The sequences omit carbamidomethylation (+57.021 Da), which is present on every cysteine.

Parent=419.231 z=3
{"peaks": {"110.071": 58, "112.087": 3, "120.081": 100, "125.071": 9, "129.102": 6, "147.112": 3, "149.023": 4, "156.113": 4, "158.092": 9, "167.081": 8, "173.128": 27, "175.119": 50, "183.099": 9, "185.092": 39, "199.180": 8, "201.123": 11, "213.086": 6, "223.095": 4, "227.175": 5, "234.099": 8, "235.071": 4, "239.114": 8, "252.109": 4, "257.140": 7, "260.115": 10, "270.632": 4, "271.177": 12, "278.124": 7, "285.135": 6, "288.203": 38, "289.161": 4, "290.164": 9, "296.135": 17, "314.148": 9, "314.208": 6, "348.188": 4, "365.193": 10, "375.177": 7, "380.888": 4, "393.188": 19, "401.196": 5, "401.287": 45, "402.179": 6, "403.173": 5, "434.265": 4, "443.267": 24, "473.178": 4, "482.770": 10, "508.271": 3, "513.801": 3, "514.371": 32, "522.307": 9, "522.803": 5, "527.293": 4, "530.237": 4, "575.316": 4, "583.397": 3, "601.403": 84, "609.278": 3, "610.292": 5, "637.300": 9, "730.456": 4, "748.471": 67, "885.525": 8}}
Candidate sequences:
1. DPGTHFSLILR (near certain)
Modified residues: none
Formula: C57H90N16O16
Intensity explained: 79%
Bond coverage: 9 of 10
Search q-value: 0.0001
Protein match: Signal-transducing adaptor protein 2 (STAP2, Q9UGK3)
Location: 82-92
Organism: Homo sapiens
Peak assignments: 120.081 -> Imm-F | 601.403 -> y5 | 748.471 -> y6 | 110.071 -> Imm-H | 175.119 -> y1 | 401.287 -> y3 | 185.092 -> a2 | 288.203 -> y2 | 514.371 -> y4 | 173.128 -> internal-SL-28 | 443.267 -> y7^2+ | 393.188 -> internal-PGTH | 296.135 -> internal-GTH | 271.177 -> y2-17 | 201.123 -> internal-SL | 522.307 -> y9^2+ | 158.092 -> y1-17 | 199.180 -> internal-LI-28 | 239.114 -> internal-TH | 885.525 -> y7 | 278.124 -> internal-GTH-18 | 257.140 -> internal-HF-28 | 285.135 -> internal-HF | 213.086 -> b2 | 314.208 -> internal-SLI | 227.175 -> internal-LI | 380.888 -> y10^3+ | 434.265 -> y7-18^2+ | 730.456 -> y6-18 | 112.087 -> Imm-R-17 | 583.397 -> y5-18

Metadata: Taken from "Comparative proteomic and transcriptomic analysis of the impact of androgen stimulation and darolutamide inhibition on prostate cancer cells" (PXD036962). Sample species: Homo sapiens. The enzyme used for digestion was trypsin. Instrument and fragmentation method: Q Exactive Plus, HCD.